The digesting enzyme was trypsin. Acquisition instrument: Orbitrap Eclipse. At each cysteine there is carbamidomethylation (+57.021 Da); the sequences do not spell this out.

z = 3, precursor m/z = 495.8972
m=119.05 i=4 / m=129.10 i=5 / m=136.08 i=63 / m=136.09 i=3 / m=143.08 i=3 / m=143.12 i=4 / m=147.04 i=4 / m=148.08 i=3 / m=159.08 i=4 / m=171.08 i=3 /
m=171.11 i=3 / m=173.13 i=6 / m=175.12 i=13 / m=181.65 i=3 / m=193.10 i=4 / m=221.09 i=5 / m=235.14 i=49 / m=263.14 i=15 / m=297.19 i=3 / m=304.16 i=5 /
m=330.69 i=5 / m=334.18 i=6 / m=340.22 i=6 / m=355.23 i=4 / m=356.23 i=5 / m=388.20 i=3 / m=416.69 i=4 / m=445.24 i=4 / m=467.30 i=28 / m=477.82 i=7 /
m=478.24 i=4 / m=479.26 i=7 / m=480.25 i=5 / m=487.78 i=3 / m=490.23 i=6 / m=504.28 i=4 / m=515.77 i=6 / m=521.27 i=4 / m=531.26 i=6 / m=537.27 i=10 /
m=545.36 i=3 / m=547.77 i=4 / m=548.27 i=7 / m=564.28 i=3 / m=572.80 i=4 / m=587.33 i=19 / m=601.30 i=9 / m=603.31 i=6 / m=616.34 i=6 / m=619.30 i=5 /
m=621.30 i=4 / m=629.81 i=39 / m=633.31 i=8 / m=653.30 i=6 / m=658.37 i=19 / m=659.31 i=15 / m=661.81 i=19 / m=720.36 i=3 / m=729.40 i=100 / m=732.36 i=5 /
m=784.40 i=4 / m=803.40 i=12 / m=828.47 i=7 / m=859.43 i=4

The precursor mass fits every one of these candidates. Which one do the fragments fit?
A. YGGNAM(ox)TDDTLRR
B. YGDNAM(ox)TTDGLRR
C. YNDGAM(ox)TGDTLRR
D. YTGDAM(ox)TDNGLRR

A
In terms of matched b and y ions, the counts are 7 for A, 5 for B, 4 for C and 2 for D.

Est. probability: 0.99
Marked peaks:
136.08 → Y immonium
629.81 → y12-CH4SO++
661.81 → y12++
175.12 → y1
601.30 → y11-CH4SO++
633.31 → y11++
515.77 → y9-CH4SO++
653.30 → y12-NH3++
330.69 → y5++
221.09 → b2
193.10 → a2
547.77 → y9++
859.43 → y7-NH3
545.36 → y4
Another precursor seems to contribute: YVAAGNAAVR [z=2] - b2 263.14, b3 334.18, y6 587.33, y7 658.37, y8 729.40, y9 828.47